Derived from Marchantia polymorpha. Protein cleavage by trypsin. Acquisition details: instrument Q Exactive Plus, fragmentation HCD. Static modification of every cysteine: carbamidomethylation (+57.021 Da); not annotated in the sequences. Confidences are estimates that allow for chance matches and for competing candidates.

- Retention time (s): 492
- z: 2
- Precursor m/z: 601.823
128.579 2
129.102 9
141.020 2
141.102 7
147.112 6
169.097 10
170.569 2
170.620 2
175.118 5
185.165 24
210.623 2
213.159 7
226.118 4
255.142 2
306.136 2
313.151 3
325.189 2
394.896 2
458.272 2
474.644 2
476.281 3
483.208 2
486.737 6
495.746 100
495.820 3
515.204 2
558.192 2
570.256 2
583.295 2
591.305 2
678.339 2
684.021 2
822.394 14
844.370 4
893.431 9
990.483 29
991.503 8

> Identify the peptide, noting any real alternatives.
* VIPAGSSDGGSKK | confident

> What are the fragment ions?
y1-18 129.10
internal PA-28 141.10
y1 147.11
internal PA 169.10
a2 185.17
b2 213.16
internal PAG 226.12
internal PAGS 313.15
y5-18 458.27
y5 476.28
y11-18(2+) 486.74
y11(2+) 495.75
y6 591.31
y7 678.34
y9 822.39
y10 893.43
y11 990.48

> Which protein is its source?
Small ribosomal subunit protein uS17 N-terminal domain-containing protein (AXG93_4003s1220, A0A176W922), residues 143 to 155; number of other genes with the same peptide: 1.

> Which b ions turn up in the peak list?
b2.

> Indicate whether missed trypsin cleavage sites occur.
It contains 1, located after K12.

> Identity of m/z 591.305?
The signal at m/z 591.305 is annotated y6: the last 6 residues (DGGSKK), charge 1+.